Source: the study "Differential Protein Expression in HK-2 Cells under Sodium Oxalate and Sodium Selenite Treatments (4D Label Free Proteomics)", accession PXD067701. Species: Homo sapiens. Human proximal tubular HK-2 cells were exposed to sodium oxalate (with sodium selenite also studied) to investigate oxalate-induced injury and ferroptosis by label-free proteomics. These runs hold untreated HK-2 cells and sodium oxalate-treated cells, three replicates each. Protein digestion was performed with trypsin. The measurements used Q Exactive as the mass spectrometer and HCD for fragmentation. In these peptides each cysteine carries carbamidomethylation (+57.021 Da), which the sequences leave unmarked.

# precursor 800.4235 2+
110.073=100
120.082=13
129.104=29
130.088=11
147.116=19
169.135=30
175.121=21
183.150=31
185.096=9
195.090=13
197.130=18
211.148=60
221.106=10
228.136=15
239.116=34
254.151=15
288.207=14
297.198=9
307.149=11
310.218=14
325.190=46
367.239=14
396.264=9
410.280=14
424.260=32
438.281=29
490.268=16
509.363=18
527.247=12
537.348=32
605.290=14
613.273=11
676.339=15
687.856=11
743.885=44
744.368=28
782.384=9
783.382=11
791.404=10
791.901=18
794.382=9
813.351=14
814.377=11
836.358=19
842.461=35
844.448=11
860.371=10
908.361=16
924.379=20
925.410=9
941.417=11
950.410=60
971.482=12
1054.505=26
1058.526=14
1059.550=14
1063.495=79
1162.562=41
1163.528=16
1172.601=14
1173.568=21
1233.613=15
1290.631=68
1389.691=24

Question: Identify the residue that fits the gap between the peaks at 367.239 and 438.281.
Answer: The gap equals 71.042 and corresponds to alanine (A), which has a residue mass of 71.037.

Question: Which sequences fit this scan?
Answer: LPVGAVINCADNTGAK - 0.99

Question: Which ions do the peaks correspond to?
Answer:
y_1 147.116
y_5 490.268
y_6 605.290
y_7 676.339
y_8 836.358
y_9 950.410
y_10 1063.495
y_11 1162.562
y_12 1233.613
y_13 1290.631
y_14 1389.691
y_15(2+) 743.885
b_2 211.148
b_3 310.218
b_4 367.239
b_5 438.281
b_6 537.348
y_1-H2O 129.104
y_1-NH3 130.088
a_2 183.150
a_5 410.280
prec-H2O(2+) 791.404
prec-NH3(2+) 791.901
internal-VGA 228.136
internal-PVG 254.151
internal-PVGA 325.190
internal-PVGAV 424.260

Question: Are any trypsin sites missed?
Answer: Count: 0.

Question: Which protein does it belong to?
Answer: Large ribosomal subunit protein uL14 (RPL23, P62829), residues 20 to 35.